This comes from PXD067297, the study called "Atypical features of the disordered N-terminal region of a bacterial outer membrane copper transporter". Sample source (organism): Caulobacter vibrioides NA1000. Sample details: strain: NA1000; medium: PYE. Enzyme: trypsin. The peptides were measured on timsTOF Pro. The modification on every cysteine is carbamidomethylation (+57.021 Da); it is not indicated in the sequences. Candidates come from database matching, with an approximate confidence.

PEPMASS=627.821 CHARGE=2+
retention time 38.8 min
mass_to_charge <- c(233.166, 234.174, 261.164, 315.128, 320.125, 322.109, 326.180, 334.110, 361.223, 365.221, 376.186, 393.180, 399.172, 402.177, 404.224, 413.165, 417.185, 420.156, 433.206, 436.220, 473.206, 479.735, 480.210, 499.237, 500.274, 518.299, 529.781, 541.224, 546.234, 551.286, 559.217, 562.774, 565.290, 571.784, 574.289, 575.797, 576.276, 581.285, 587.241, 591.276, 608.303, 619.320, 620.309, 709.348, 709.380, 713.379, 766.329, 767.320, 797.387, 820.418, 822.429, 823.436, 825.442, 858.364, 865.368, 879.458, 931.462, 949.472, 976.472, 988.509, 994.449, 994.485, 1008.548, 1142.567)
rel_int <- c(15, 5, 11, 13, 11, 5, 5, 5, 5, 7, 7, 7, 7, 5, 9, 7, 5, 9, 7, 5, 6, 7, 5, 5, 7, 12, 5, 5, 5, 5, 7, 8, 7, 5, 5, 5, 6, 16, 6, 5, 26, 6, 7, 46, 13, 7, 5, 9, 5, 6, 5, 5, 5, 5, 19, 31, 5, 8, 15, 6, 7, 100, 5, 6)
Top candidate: LFDGLTGEQFK
Confidence: high, 99%
Modifications: none
Elemental formula: C58H87N13O18
Explained intensity: 50%
Backbone bonds with an ion: 6 of 10
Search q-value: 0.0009
Cleavage: one end was not made by the enzyme
Order not fixed by the main ion series: L1-F2, E8-K11
Identified fragments: 551.286 y4, 608.303 y5, 709.348 y6, 822.429 y7, 879.458 y8, 994.485 y9, 261.164 b2, 376.186 b3, 433.206 b4, 591.276 y5-NH3, 976.472 y9-H2O, 562.774 y10-NH3²⁺, 233.166 a2, 619.320 p-NH3²⁺, 315.128 internal GEQ, 320.125 internal FDG, 823.436 y7+i